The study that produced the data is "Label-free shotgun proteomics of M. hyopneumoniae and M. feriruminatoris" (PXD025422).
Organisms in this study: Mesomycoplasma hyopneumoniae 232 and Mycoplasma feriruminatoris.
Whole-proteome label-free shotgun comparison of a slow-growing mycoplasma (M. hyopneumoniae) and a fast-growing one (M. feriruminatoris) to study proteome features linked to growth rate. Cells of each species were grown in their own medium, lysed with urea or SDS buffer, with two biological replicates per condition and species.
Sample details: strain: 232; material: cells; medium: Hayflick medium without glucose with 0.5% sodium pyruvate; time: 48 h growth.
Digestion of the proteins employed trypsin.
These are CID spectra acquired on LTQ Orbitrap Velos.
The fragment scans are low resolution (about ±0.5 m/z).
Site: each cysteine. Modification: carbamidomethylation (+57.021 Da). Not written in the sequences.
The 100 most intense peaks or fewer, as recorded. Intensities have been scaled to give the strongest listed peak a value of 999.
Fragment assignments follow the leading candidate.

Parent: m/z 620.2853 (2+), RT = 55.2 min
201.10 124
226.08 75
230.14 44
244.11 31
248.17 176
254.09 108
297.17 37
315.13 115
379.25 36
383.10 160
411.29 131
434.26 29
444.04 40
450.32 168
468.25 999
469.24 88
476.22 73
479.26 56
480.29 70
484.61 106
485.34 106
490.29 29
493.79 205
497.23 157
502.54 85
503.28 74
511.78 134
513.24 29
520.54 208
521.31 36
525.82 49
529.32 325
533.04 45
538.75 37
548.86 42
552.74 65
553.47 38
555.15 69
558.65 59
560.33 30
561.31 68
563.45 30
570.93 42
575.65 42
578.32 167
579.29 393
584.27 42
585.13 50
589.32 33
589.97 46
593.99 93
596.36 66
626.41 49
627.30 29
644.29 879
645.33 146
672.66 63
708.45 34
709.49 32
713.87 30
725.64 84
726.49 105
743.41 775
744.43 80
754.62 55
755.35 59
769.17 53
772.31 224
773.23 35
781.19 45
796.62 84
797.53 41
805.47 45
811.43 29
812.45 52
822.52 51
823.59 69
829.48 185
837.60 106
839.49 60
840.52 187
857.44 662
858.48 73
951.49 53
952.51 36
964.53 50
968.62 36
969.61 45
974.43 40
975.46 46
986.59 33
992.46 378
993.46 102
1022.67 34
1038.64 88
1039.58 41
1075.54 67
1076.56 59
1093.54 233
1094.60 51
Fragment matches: y2+ +TK (248.17) | y3+ +Y (411.29) | y4+ +G (468.25) | y5+ +Q (596.36) | y6+ +F (743.41) | y7+ +N (857.44) | y8++ +E (493.79) | y9++ +A (529.32) | b3+ +(-17.03)-QAA (254.09) | b4+ +E (383.10) | b5+ +N (497.23) | b6+ +F (644.29) | b7+ +Q (772.31) | b8+ +G (829.48) | b9+ +Y (992.46) | b10+ +T (1093.54) | y2-H2O+ (230.14) | y4-H2O+ (450.32) | y5-H2O+ (578.32) | y5-NH3+ (579.29) | y7-H2O+ (839.49) | b5-H2O+ (479.26) | b5-NH3+ (480.29) | b7-NH3+ (755.35) | b8-H2O+ (811.43) | b9-H2O+ (974.43) | b9-NH3+ (975.46) | b10-H2O+ (1075.54) | a3+ (226.08) | y4+ isotope (469.24) | b6+ isotope (645.33) | y6+ isotope (744.43) | b7+ isotope (773.23) | y7+ isotope (858.48) | b9+ isotope (993.46) | b10+ isotope (1094.60)
Assignment: (-17.03)-QAAENFQGYTK
Chance of being right: 0.99
Next best: -
Modifications: cyclisation to pyroglutamate on the N-terminus | Formula: C55H78N14O19 | Calculated monoisotopic mass: 1238.5568 Da | Precursor mass error: -0.6 ppm | Cleavages seen: 9 of 10 | Organism: Mesomycoplasma hyopneumoniae | Order taken from the database: Q1-A2